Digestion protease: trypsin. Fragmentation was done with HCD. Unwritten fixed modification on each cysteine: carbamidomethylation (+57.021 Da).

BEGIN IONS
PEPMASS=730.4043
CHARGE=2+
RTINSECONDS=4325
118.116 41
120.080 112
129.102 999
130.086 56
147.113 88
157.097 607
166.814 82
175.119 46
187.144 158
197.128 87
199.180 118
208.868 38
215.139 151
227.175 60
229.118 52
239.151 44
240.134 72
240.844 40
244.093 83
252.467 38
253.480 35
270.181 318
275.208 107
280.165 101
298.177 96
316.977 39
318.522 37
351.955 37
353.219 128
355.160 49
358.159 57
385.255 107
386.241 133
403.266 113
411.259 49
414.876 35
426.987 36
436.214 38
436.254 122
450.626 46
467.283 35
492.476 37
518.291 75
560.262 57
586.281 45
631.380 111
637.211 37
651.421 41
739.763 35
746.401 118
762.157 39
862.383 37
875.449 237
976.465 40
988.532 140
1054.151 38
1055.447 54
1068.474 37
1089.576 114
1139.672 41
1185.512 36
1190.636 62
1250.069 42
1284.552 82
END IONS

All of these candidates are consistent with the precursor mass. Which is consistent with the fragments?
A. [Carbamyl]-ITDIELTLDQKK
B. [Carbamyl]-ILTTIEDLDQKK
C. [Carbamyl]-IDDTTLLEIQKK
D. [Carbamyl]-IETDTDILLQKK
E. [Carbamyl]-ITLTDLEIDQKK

Final answer: B, [Carbamyl]-ILTTIEDLDQKK.

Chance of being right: 99%
Peak assignments: 147.113 (y1), 275.208 (y2), 403.266 (y3), 518.291 (y4), 631.380 (y5), 746.401 (y6), 875.449 (y7), 988.532 (y8), 1089.576 (y9), 1190.636 (y10), 157.097 (b1), 270.181 (b2), 130.086 (y1-NH3), 385.255 (y3-H2O), 386.241 (y3-NH3), 353.219 (b3-H2O), 129.102 (a1), 187.144 (int(LT-CO)), 197.128 (int(LT-H2O)), 215.139 (int(LT)), 229.118 (int(DL)), 244.093 (int(DQ)), 358.159 (int(IED))